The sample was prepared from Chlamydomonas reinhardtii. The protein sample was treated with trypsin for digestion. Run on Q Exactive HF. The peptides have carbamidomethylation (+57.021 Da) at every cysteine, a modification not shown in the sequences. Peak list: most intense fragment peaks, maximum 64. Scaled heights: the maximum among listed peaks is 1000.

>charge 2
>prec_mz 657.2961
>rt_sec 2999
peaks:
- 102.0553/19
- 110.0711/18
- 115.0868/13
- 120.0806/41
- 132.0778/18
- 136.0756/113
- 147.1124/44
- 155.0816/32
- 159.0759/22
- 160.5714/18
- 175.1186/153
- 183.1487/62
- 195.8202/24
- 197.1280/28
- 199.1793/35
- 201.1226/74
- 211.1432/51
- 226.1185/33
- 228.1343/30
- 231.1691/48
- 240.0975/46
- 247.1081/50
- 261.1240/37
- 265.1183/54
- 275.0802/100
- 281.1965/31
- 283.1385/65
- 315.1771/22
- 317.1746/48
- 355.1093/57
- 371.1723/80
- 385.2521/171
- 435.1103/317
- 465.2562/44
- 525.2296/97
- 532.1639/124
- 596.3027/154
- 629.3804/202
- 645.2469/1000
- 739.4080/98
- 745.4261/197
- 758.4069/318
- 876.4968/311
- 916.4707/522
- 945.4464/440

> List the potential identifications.
* NCCPLYTSSLV (confidence 98%)

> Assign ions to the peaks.
m/z 136.0756: immonium Y
m/z 231.1691: y(2)
m/z 275.0802: b(2)
m/z 371.1723: int(CPL)
m/z 435.1103: b(3)
m/z 532.1639: b(4)
m/z 645.2469: b(5)